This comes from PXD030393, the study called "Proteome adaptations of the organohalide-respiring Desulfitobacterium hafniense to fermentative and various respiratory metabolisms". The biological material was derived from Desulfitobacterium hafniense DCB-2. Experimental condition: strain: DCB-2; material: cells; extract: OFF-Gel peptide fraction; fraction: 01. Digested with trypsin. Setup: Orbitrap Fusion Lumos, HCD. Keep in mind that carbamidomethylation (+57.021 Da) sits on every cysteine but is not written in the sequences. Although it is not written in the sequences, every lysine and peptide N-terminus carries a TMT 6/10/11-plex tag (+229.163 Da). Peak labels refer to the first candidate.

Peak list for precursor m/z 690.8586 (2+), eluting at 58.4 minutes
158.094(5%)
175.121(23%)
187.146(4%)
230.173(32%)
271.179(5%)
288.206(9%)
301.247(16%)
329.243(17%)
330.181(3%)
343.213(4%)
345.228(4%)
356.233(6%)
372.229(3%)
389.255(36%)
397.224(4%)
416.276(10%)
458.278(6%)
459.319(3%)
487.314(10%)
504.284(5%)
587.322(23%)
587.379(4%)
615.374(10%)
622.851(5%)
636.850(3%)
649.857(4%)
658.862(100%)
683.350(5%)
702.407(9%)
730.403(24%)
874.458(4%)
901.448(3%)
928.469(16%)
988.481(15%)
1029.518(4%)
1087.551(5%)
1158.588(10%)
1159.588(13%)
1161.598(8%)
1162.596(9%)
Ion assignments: [(175.121, "y1 +R"), (288.206, "y2 +L"), (389.255, "y3 +T"), (504.284, "y4 +D"), (329.243, "b1 +V"), (416.276, "b2 +S"), (487.314, "b3 +A"), (615.374, "b4 +Q"), (730.403, "b5 +D"), (158.094, "y1-NH3"), (271.179, "y2-NH3"), (372.229, "y3-NH3"), (587.322, "y5-CH4SO"), (901.448, "y8-CH4SO"), (988.481, "y9-CH4SO"), (928.469, "b7-CH4SO"), (1029.518, "b8-CH4SO"), (301.247, "a1"), (459.319, "a3"), (587.379, "a4"), (702.407, "a5"), (658.862, "precursor-CH4SO++"), (230.173, "tag ion")]
Suggested sequence: VSAQDM[Oxidation]DTLR
Est. probability: 99%
Molecular formula: C53[13C]4H98N15[15N]O21S; Mass error: +7.9 ppm; Explained intensity: 80%; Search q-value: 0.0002; Protein match: Alanine--tRNA ligase (alaS, Q24UT2); Protein positions: 777-786; Stretches of unproven order: none